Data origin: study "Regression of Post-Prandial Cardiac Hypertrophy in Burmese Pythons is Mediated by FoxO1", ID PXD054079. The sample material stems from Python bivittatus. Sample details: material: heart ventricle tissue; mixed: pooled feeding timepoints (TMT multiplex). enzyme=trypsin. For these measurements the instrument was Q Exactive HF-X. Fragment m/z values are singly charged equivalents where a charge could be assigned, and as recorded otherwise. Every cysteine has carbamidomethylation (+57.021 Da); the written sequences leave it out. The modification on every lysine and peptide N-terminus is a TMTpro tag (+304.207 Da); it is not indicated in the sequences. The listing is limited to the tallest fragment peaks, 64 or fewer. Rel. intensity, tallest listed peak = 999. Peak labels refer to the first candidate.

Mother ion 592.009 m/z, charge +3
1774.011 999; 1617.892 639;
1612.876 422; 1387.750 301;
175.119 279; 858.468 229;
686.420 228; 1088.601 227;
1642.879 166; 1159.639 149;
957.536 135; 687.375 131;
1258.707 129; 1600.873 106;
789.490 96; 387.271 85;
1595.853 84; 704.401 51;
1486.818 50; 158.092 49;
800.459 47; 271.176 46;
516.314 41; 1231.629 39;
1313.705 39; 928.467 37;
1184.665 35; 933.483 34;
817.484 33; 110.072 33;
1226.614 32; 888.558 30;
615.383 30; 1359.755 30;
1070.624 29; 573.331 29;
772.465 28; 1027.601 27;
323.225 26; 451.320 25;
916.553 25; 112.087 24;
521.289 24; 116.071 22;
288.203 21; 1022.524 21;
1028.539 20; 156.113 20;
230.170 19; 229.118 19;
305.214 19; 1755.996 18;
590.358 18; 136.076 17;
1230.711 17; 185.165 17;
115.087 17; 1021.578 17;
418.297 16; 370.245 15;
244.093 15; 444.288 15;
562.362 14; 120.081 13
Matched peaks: 175.119 y_1+, 288.203 y_2+, 387.271 y_3+, 516.314 y_4+, 615.383 y_5+, 686.420 y_6+, 858.468 y_8+, 957.536 y_9+, 1070.624 y_10+, 1184.665 y_11+, 1313.705 y_12+, 590.358 b_2+, 704.401 b_3+, 817.484 b_4+, 916.553 b_5+, 1088.601 b_7+, 1159.639 b_8+, 1258.707 b_9+, 1387.750 b_10+, 1486.818 b_11+, 800.459 b_12++, 158.092 y_1-NH3+, 271.176 y_2-NH3+, 370.245 y_3-NH3+, 573.331 b_2-NH3+, 687.375 b_3-NH3+, 562.362 a_2+, 789.490 a_4+, 888.558 a_5+, 1230.711 a_9+, 1359.755 a_10+, 1774.011 parent+, 229.118 internal VE, 244.093 internal EN, 112.087 imm R-NH3, 305.214 cleaved tag
Best match: RENIVGDAVEVLR
Certainty: confident
Alternative assignments: none in contention
Chemical formula: C70[13C]7H133N21[15N]2O24
Calculated monoisotopic mass: 1773.0069 Da
Explained intensity: 66%
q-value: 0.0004
Organism: Python bivittatus
Residues the ladder does not order: G6-D7